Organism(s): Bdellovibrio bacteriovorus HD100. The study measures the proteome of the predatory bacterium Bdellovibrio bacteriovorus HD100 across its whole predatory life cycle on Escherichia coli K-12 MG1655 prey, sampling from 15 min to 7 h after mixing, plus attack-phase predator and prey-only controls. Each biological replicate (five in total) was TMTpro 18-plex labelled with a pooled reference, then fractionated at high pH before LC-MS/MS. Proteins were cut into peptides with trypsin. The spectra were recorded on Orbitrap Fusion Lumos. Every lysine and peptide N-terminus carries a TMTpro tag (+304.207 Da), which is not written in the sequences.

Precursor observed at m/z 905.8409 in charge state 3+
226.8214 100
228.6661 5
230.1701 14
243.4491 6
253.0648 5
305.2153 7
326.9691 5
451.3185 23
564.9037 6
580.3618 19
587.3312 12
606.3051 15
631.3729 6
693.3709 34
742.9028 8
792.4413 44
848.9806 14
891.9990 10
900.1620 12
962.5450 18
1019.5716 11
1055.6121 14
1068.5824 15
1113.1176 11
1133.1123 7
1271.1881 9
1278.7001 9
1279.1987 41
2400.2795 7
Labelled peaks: 305.2153 intact tag, 451.3185 y(1), 580.3618 y(2), 587.3312 b(8)++, 606.3051 b(3), 693.3709 b(10)++, 742.9028 b(11)++, 792.4413 y(4), 848.9806 b(13)++, 900.1620 p-NH3+++, 962.5450 b(15)++, 1019.5716 y(6), 1055.6121 y(16)++, 1068.5824 b(17)++, 1113.1176 y(17)++, 1133.1123 b(18)++
Rank 1: GEDGQILRPDVIVNLPDEK (99%)
Modified residues: only the fixed ones
Formula: C107[13C]14H201N27[15N]4O38
Monoisotopic mass: 2714.5100 Da
Error: -3.4 ppm
Matched intensity: 54%
Protein: DNA recombination protein rmuC (Bd0545, Q6MQC9)
Measured neutral mass: 2714.501 Da
Order not shown by the fragments: G1-E2, G4-R8, P9-D10, I12-V13, N14-L15, P16-D17